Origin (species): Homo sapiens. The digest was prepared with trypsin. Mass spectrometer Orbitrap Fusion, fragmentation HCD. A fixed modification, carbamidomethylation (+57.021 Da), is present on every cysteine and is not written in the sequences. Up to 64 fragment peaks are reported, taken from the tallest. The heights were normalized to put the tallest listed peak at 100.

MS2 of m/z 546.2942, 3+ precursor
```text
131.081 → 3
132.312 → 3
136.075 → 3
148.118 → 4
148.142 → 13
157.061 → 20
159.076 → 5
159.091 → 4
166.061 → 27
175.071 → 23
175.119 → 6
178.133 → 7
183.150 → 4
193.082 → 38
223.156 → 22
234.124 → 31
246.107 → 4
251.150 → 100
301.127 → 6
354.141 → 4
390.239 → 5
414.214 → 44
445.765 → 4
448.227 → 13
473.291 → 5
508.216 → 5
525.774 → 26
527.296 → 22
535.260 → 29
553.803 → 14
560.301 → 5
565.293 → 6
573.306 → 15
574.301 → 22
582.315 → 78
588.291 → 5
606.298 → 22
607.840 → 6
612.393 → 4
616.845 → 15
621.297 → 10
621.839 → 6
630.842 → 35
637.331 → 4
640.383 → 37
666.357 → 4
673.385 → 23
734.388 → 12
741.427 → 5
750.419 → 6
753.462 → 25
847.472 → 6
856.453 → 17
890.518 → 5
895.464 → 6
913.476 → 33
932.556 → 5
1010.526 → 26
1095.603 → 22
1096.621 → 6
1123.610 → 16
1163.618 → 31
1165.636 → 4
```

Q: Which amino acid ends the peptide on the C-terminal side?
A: That is serine (S).

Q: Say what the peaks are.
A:
| m/z | ion |
|---|---|
| 193.082 | y_2 +SS |
| 251.150 | b_2 +LH |
| 414.214 | b_3 +Y |
| 527.296 | b_4 +L |
| 640.383 | b_5 +L |
| 753.462 | b_6 +L |
| 890.518 | b_7 +H |
| 445.765 | b_7++ |
| 553.803 | b_9++ +TD |
| 1163.618 | b_10 +G |
| 582.315 | b_10++ |
| 630.842 | b_11++ +P |
| 175.071 | y_2-H2O |
| 246.107 | y_3-H2O |
| 573.306 | b_10-H2O++ |
| 621.839 | b_11-H2O++ |
| 223.156 | a_2 |
| 131.081 | int(AS-CO) |
| 159.076 | int(AS) |
| 301.127 | int(HY) |
| 354.141 | int(HTD) |
| 390.239 | int(YLL) |
| 136.075 | imm Y |

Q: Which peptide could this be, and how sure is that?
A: LHYLLLHTDGPLASS
Conf.: 99%
Other possibilities: n/a